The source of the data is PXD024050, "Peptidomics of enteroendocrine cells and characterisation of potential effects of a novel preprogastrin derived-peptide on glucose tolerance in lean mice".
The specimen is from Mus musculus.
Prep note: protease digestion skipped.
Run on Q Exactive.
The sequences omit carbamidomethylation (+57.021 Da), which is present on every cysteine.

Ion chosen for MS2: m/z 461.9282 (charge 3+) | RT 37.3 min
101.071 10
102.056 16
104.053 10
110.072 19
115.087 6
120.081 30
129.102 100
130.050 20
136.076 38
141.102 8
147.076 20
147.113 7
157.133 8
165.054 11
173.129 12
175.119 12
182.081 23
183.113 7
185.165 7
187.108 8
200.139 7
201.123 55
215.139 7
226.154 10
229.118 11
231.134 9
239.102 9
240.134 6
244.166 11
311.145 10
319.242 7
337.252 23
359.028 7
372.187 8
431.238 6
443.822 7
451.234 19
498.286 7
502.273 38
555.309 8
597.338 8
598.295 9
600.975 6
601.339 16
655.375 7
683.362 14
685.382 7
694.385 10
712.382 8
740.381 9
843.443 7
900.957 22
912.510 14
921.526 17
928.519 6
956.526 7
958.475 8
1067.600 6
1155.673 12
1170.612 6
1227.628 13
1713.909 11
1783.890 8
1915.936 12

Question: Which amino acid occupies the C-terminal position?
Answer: The residue is glutamine (Q).

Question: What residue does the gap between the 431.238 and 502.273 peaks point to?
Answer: The step is 71.035; alanine (A) has residue mass 71.037 and matches it.

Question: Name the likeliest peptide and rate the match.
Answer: DLAKLNQVARQQ
Confidence: very strong, 99%

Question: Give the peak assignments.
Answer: 147.076 [y1+]; 431.238 [y3+]; 502.273 [y4+]; 601.339 [y5+]; 843.443 [y7+]; 956.526 [y8+]; 229.118 [b2+]; 655.375 [b6+]; 130.050 [y1-NH3+]; 1067.600 [y9-NH3+]; 201.123 [a2+]; 101.071 [Imm-Q]